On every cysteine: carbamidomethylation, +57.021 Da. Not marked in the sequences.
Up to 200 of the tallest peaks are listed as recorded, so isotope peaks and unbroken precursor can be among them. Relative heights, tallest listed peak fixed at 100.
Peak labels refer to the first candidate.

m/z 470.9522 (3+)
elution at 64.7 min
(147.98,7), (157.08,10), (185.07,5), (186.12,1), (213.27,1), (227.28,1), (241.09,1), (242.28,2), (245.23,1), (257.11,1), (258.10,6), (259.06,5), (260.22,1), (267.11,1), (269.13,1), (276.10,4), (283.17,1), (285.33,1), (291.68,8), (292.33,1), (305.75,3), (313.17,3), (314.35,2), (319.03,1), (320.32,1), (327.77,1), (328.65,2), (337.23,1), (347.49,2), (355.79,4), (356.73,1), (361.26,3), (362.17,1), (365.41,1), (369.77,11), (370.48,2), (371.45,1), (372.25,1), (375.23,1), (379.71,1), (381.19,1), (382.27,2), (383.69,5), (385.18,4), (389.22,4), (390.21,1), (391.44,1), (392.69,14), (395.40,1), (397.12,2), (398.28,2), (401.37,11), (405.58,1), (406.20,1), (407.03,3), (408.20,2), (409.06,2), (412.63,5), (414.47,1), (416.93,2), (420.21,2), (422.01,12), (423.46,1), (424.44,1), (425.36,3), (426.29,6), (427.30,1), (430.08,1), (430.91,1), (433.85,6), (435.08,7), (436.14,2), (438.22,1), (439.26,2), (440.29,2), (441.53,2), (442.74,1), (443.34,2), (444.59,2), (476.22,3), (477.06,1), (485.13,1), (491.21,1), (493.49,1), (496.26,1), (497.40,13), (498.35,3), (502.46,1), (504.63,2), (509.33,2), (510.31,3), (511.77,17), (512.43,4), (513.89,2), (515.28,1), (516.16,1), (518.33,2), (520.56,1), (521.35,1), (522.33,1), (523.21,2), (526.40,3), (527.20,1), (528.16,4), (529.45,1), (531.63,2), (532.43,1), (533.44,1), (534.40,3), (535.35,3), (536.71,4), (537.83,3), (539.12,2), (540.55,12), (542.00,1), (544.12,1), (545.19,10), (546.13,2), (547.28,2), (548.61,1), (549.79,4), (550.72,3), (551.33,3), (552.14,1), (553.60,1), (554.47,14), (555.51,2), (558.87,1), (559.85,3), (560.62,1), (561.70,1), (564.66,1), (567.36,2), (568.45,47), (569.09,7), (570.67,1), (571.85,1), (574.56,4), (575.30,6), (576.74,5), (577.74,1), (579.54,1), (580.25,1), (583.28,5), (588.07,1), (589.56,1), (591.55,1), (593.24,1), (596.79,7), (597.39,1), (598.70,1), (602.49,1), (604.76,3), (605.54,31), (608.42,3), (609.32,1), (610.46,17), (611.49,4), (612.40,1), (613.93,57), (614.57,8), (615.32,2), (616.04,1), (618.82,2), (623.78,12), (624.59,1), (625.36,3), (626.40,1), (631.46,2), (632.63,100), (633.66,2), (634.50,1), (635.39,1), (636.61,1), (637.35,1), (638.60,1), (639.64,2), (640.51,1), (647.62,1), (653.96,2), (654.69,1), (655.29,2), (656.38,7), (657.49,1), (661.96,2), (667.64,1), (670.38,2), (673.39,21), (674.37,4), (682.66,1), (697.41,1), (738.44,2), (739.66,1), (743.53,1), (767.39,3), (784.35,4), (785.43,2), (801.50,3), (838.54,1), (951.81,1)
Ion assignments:
* 157.08 = a(2)+ or b(3)++
* 185.07 = b(2)+
* 258.10 = y(2)-H2O+
* 276.10 = y(2)+
* 305.75 = b(6)++
* 313.17 = b(3)+
* 369.77 = b(7)++
* 389.22 = y(3)+
* 392.69 = y(6)-NH3++ or y(6)-H2O++
* 401.37 = y(6)++
* 422.01 = b(11)+++
* 426.29 = b(4)+
* 427.30 = b(4)+ isotope
* 497.40 = b(5)+
* 498.35 = b(5)+ isotope
* 511.77 = b(9)++
* 545.19 = y(4)+
* 546.13 = y(4)+ isotope
* 549.79 = y(9)++
* 568.45 = b(10)++
* 610.46 = b(6)+
* 611.49 = b(6)+ isotope
* 613.93 = y(10)++
* 623.78 = b(11)-H2O++ or b(11)-NH3++
* 632.63 = b(11)++
* 656.38 = y(5)-NH3+
* 657.49 = y(5)-NH3+ isotope
* 670.38 = y(11)++
* 673.39 = y(5)+
* 674.37 = y(5)+ isotope
* 801.50 = y(6)+
Leading candidate: AIKLAIQQRIQE
Confidence: near certain
Modified residues: none | Chemical formula: C62H111N19O18 | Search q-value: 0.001 | Protein: Eukaryotic translation initiation factor 4 gamma (tif471, Q10475) | Organism: Schizosaccharomyces pombe | Residues the ladder does not order: none

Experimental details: The sample was obtained from Schizosaccharomyces pombe OY26. Recorded for this sample: strain: oy26; material: whole cell lysate; extract: in-gel digest with GluC. For digestion, Glu-C was used. Peptides were fragmented with CID and the spectra were recorded on LTQ Orbitrap Elite. Fragment tolerance: 0.5 m/z.